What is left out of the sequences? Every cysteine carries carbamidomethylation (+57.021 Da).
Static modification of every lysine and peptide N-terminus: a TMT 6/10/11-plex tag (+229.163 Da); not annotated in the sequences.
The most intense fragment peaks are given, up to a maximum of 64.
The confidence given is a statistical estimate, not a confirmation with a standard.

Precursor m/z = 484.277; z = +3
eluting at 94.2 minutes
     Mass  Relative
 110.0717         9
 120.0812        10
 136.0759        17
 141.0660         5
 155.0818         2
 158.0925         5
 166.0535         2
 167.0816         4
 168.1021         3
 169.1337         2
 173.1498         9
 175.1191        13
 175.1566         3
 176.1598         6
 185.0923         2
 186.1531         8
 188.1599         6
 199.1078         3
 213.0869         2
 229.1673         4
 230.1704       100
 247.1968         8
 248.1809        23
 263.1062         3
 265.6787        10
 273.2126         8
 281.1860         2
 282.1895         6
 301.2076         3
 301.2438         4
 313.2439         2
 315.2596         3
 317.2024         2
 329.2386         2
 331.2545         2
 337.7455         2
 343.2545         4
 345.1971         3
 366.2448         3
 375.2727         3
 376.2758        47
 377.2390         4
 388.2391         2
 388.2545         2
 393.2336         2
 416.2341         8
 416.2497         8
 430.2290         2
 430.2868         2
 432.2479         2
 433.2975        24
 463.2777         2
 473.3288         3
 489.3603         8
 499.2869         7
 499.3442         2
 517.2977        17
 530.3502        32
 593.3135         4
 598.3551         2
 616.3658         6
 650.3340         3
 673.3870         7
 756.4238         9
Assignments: 376.2758 = y1; 433.2975 = y2; 530.3502 = y3; 265.6787 = y3 2+; 416.2497 = b1; 517.2977 = b2; 616.3658 = b3; 673.3870 = b4; 499.2869 = b2-H2O; 598.3551 = b3-H2O; 756.4238 = b5-H2O; 388.2545 = a1; 230.1704 = tag ion
Rank 1: WTVGTM[Oxidation]PGK
Estimated probability: 99%
Could also be: none
Modifications: oxidation on M6
Calculated monoisotopic mass: 1449.8056 Da
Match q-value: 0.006
Neutral mass: 1449.809 Da
Residues whose order the peaks leave open: T5-M6

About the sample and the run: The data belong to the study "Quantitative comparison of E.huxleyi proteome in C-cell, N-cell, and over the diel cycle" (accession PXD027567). This sample is of Emiliania huxleyi origin. enzyme=trypsin. Fragmentation was carried out by HCD, with Q Exactive HF as the instrument.